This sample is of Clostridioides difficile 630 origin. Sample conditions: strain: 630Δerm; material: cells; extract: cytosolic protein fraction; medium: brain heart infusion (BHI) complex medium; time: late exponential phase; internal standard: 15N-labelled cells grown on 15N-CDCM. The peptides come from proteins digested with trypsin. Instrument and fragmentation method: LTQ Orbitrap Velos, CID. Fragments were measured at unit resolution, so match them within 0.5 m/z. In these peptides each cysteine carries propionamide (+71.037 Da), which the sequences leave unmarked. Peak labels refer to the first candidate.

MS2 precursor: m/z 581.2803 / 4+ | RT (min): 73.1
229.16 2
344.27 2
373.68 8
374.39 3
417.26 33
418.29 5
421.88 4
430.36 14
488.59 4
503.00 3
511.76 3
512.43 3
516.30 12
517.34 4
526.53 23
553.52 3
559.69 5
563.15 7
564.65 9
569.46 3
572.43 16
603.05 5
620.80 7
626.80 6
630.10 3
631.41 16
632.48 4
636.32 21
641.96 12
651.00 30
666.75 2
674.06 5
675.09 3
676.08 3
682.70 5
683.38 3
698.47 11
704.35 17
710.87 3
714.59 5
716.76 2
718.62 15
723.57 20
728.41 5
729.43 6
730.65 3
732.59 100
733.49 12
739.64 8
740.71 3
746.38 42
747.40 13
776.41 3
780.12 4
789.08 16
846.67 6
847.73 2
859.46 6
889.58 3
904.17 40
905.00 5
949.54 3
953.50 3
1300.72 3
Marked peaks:
  417.26 y3 +NQR
  516.30 y4 +V
  631.41 y5 +D
  746.38 y6 +D
  373.68 y6^2+
  859.46 y7 +I
  430.36 y7^2+
  511.76 y8^2+ +Y
  704.35 y19^3+
  1300.72 b13
  651.00 b13^2+
  732.59 b14^2+ +Y
  789.08 b15^2+ +I
  846.67 b16^2+ +D
  904.17 b17^2+ +D
  953.50 b18^2+ +V
  728.41 y6-H2O
  729.43 y6-NH3
  641.96 b13-H2O^2+
  723.57 b14-H2O^2+
  418.29 y3 iso1
  517.34 y4 iso1
  632.48 y5 iso1
Ranking:
#1 LVEDGGFGHTSSLYIDDVNQR (prob. 90%)
Mods: none; Bonds covered: 7 of 20; Protein: Aldehyde-alcohol dehydrogenase (adhE1, Q184F6); Residues: 362-382; Species: Clostridioides difficile; Measured neutral mass: 2321.092 Da